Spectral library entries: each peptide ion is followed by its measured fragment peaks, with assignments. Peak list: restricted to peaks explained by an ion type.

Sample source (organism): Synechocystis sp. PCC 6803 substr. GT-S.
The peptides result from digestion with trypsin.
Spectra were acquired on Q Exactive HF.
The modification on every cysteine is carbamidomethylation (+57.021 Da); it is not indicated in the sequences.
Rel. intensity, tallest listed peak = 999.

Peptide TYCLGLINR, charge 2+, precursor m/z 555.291
133.042 293 immonium C(cam)
136.076 999 immonium Y
175.119 577 y1
237.123 849 a2
265.118 285 b2
572.354 462 y5
685.431 218 y6
845.469 301 y7
How sure: 0.98